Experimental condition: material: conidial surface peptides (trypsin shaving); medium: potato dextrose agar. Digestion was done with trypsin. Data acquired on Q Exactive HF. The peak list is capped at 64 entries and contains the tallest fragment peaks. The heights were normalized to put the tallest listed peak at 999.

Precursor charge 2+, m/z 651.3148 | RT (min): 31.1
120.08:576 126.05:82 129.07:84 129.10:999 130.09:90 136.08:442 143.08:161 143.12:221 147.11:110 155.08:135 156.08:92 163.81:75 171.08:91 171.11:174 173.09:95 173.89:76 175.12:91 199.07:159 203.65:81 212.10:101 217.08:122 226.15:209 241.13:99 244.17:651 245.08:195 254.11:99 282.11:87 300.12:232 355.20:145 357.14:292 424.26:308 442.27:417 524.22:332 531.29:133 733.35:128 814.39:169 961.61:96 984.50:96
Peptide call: [Acetyl]-SSTGLEQDPTPK (99%)
Chemical formula: C54H88N14O23; Theoretical neutral mass: 1300.6147 Da; Precursor error: +0.3 ppm; Cleavages seen: 6 of 11; Observed mass: 1300.615 Da; Residues whose order the peaks leave open: S1-S2, G4-L5, E6-D8, P9-T10
Assignments: 129.10 is y1-H2O | 244.17 is y2 | 442.27 is y4 | 424.26 is y4-H2O | 357.14 is b4-H2O | 300.12 is b3-H2O | 226.15 is y2-H2O | 814.39 is y7 | 199.07 is b2-H2O | 217.08 is b2 | 147.11 is y1 | 984.50 is y9 | 130.09 is y1-NH3